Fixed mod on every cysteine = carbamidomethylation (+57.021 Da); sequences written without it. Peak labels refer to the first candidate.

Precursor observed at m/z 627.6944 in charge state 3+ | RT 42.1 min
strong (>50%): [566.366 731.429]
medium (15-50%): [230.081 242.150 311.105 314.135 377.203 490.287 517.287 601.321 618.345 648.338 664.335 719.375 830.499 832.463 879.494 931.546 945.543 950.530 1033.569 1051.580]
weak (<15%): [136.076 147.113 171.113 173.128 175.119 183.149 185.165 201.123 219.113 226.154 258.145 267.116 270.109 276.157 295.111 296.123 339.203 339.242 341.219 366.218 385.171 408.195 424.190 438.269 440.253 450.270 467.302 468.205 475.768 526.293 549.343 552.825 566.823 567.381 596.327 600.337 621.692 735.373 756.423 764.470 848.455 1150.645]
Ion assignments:
y1+ 147.113
y2+ 276.157
y3+ 377.203
y4+ 490.287
y5+ 618.345
y6+ 731.429
y6++ 366.218
y7+ 830.499
y8+ 931.546
b2+ 226.154
b3+ 339.242
b4+ 467.302
b5+ 566.366
b7+ 764.470
b8+ 879.494
b8++ 440.253
b9+ 950.530
b9++ 475.768
b10+ 1051.580
b10++ 526.293
b11+ 1150.645
y2-H2O+ 258.145
y5-H2O+ 600.337
y5-NH3+ 601.321
b4-NH3+ 450.270
b5-NH3+ 549.343
b10-H2O+ 1033.569
b10-H2O++ 517.287
b11-H2O++ 566.823
p-H2O+++ 621.692
internal TV-CO 173.128
internal TV 201.123
internal IQ 242.150
internal PTD-H2O 296.123
internal PTD 314.135
internal PIQ 339.203
internal IQV 341.219
internal PTDA 385.171
internal PIQV 438.269
Peptide: KPIQVPTDATVIQITEK, probability 99%
Modifications: none | Theoretical neutral mass: 1880.0619 Da | Intensity explained: 68% | Backbone bonds with an ion: 14 of 16 | Species: Psylliodes chrysocephalus | Neutral mass: 1880.061 Da | Order not fixed by the main ion series: K1-P2, P6-T7
Likely co-fragmented peptide: YM[+15.9949]ILAPATMTK (2+, m/z 628.32): b2+ 311.105, b3+ 424.190, y6+ 648.338, y7+ 719.375, y8+ 832.463, y9+ 945.543

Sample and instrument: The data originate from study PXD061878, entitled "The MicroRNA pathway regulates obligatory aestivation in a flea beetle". The sample derives from Psylliodes chrysocephalus. The digest was prepared with trypsin. For these measurements the instrument was Q Exactive and fragmentation was done by HCD.